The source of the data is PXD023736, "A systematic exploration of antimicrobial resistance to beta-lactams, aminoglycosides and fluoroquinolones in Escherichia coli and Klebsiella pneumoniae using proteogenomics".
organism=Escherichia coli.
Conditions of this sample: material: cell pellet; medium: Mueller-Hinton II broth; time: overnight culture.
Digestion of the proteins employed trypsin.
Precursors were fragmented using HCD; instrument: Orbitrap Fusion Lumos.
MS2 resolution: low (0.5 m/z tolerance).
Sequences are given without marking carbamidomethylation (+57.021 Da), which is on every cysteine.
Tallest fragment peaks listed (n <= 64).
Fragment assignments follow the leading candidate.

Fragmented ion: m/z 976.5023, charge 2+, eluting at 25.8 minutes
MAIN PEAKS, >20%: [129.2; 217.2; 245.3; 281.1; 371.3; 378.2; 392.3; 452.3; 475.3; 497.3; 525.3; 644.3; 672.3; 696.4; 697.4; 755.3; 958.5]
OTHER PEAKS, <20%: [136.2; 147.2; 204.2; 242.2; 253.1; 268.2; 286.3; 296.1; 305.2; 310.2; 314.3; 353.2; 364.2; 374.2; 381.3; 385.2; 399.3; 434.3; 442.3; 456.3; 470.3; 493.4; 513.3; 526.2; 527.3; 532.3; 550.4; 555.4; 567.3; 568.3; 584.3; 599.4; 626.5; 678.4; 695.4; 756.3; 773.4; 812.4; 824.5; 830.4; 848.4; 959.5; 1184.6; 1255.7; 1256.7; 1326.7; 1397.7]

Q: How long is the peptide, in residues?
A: The peptide has 20 residues.

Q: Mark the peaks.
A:
y1-H2O 129.2
imm. Y 136.2
y1 147.2
b2 242.2
y2 310.2
b3-H2O 353.2
y3-NH3 364.2
b3 371.3
y3 381.3
a4 456.3
y5-NH3 550.4
b5 555.4
y5 567.3
b6 626.5
y7-NH3 678.4
y7 695.4
y8 824.5
y12 1184.6
y13 1255.7
y13 M+1 1256.7
y14 1326.7
y15 1397.7

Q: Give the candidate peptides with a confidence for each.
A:
- LKELAAAASSADEGASVAYK	99%